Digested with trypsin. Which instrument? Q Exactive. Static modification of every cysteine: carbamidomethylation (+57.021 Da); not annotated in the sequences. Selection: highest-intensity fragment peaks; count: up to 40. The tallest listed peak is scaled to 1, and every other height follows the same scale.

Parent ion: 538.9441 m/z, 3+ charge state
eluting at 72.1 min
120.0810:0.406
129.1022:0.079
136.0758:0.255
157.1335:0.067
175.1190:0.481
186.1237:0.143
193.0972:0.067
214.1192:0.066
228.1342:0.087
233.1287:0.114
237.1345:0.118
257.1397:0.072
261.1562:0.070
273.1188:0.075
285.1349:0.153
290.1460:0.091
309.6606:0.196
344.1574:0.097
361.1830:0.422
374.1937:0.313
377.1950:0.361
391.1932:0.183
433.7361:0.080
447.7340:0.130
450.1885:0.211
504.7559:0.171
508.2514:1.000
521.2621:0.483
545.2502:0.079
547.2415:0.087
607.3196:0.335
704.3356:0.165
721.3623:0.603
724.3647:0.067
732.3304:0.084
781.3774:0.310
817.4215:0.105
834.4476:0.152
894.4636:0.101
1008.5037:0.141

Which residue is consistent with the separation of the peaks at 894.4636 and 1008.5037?
Taking the difference yields 114.0401, in agreement with asparagine (N), residue mass 114.0429.

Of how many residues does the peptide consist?
The peptide has 13 residues.

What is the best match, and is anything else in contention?
VHHFPYLNVFADR (secure, 99%)

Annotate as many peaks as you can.
Imm-F at 120.0810 | Imm-Y at 136.0758 | y1 at 175.1190 | internal NV-28 at 186.1237 | internal NV at 214.1192 | internal LN at 228.1342 | b2 at 237.1345 | internal HF-28 at 257.1397 | y2-17 at 273.1188 | internal HF at 285.1349 | y2 at 290.1460 | b5^2+ at 309.6606 | y3-17 at 344.1574 | y3 at 361.1830 | b3 at 374.1937 | b6^2+ at 391.1932 | b7^2+ at 447.7340 | b8^2+ at 504.7559 | y4 at 508.2514 | b4 at 521.2621 | internal HFPY at 545.2502 | y5 at 607.3196 | y6-17 at 704.3356 | y6 at 721.3623 | b6 at 781.3774 | y7-17 at 817.4215 | y7 at 834.4476 | b7 at 894.4636 | b8 at 1008.5037

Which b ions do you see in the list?
b2, b3, b4, b5, b6, b7 and b8.

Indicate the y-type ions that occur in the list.
y1, y2, y3, y4, y5, y6 and y7.

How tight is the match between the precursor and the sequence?
The deviation from the calculated m/z of 538.9440 is +0.1 ppm.